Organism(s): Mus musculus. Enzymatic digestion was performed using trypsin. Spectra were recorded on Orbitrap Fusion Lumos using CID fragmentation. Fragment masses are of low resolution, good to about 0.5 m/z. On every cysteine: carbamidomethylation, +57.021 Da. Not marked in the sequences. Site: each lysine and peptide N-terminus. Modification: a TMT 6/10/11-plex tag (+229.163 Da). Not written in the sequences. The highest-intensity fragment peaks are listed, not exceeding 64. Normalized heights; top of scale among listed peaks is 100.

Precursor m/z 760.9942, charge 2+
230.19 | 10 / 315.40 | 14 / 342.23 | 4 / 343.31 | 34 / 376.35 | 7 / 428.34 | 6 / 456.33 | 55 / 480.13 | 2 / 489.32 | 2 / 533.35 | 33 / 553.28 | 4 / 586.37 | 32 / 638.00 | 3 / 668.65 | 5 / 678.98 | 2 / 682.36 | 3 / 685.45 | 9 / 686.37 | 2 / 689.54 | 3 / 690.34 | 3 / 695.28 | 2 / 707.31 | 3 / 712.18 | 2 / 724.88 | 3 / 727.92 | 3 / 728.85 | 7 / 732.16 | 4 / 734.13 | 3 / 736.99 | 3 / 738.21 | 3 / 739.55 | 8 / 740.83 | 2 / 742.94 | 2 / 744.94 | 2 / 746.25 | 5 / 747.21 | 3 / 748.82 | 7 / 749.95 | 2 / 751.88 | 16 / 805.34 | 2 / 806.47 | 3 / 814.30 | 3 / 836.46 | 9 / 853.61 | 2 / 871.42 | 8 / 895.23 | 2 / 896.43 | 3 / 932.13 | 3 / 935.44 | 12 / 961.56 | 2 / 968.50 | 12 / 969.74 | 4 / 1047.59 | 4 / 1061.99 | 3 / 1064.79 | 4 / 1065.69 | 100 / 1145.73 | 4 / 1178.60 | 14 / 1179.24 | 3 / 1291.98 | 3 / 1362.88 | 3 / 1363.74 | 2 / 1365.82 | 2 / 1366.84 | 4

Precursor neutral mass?
Result 1519.974 Da; calc: (m/z − 1.00728) × 2.

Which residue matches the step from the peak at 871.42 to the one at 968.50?
gap=97.08; residue=proline (P); residue mass=97.05

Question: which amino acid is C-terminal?
Lysine, K.

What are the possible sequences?
ILPPGEVPLK, confident, 99%

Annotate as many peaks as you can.
1065.69: y8+; 456.33: b2+; 343.31: b1+; 533.35: y8++; 586.37: y3+; 751.88: prec-H2O++; 315.40: a1+; 1178.60: y9+; 968.50: y7+; 935.44: b7+; 685.45: y4+; 836.46: b6+; 871.42: y6+; 376.35: y1+; 428.34: a2+; 1145.73: b9+; 1047.59: y8-H2O+; 553.28: b3+; 707.31: b5+; 689.54: b5-H2O+; 853.61: y6-H2O+; 686.37: y4+ 13C; 489.32: y2+

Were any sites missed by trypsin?
No site was missed.